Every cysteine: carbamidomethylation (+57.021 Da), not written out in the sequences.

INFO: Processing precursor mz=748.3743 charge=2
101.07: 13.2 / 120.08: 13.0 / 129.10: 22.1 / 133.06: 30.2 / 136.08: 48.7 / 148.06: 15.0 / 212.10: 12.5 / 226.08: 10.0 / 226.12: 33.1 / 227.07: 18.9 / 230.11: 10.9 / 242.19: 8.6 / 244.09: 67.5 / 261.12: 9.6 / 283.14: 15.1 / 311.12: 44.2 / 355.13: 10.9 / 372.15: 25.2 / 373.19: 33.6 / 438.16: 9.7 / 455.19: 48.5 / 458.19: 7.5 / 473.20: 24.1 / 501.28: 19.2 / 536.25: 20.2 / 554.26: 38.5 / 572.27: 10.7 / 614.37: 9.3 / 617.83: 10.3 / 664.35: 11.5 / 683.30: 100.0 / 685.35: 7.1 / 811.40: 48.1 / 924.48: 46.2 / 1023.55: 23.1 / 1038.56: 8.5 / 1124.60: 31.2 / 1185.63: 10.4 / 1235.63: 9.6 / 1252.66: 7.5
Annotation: 148.06 (y1), 311.12 (y2), 458.19 (y3), 683.30 (y5), 811.40 (y6), 924.48 (y7), 1023.55 (y8), 1124.60 (y9), 1252.66 (y10), 244.09 (b2), 372.15 (b3), 473.20 (b4), 572.27 (b5), 685.35 (b6), 1038.56 (b9), 1185.63 (b10), 1235.63 (y10-NH3), 617.83 (y10-H2O++), 226.08 (b2-H2O), 227.07 (b2-NH3), 355.13 (b3-NH3), 455.19 (b4-H2O), 554.26 (b5-H2O), 212.10 (int QT-H2O), 226.12 (int PQ), 230.11 (int QT), 242.19 (int LK), 373.19 (int PQF), 501.28 (int KPQF), 536.25 (int PQFY), 101.07 (Q immonium), 120.08 (F immonium), 136.08 (Y immonium)
Ranking: {"DQQTVLKPQFYE": "99%"}
PTMs: none | Elemental formula: C68H102N16O22 | Mass error: -0.9 ppm | Cleavages seen: 9 of 11 | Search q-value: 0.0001 | Source protein: Nucleolar protein 10 (NOL10, Q9BSC4) | Residues: 583-594 | Organism: Homo sapiens | Residues the ladder does not order: D1-Q2, P8-Q9

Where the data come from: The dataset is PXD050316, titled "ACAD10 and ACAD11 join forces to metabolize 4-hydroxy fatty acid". The sample derives from Homo sapiens. Recorded for this sample: material: cell lysate affinity pull-down; extract: anti-HA pull-down. Protein digestion was performed with Glu-C. The fragmentation method was HCD, and the measurements were made on Orbitrap Fusion Lumos.